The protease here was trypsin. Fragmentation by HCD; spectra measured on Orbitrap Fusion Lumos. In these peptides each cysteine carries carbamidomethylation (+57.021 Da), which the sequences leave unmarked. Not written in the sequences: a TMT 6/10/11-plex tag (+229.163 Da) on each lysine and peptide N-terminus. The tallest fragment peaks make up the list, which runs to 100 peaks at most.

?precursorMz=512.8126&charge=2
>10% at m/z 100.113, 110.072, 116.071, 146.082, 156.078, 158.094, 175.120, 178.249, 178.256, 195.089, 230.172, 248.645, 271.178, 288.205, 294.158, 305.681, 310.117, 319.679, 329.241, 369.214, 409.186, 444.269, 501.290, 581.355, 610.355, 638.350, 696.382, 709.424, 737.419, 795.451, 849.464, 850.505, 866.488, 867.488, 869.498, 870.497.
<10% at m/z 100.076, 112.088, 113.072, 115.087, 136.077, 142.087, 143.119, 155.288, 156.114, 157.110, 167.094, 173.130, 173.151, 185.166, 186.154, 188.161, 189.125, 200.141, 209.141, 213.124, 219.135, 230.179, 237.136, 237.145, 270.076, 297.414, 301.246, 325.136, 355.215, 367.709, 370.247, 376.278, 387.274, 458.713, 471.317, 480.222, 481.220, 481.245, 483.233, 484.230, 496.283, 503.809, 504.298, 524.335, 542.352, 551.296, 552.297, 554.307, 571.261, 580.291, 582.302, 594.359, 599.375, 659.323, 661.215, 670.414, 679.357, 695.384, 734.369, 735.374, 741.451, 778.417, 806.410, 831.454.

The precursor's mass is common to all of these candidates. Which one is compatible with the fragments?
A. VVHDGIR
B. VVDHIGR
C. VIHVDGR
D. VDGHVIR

D (VDGHVIR). Matched b and y ion counts: 7 for A, 4 for B, 4 for C and 14 for D.

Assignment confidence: firm, 99%
Fragment annotation: y(1) +R at 175.120 | y(2) +I at 288.205 | y(3) +V at 387.274 | y(4) +H at 524.335 | y(5) +G at 581.355 | y(6) +D at 696.382 | b(1) +V at 329.241 | b(2) +D at 444.269 | b(3) +G at 501.290 | b(4) +H at 638.350 | b(4)++ at 319.679 | b(5) +V at 737.419 | b(5)++ at 369.214 | b(6) +I at 850.505 | y(1)-H2O at 157.110 | y(1)-NH3 at 158.094 | y(2)-NH3 at 271.178 | y(3)-NH3 at 370.247 | y(6)-NH3 at 679.357 | a(1) at 301.246 | a(4) at 610.355 | a(5) at 709.424 | p-H2O++ at 503.809 | p-NH3++ at 504.298 | int. GH-CO at 167.094 | int. GH at 195.089 | int. HV-CO at 209.141 | int. HV at 237.136 | int. GHV at 294.158 | int. DGH at 310.117 | int. DGHV at 409.186 | immonium H at 110.072 | immonium R-NH3 at 112.088 | cleaved tag at 230.172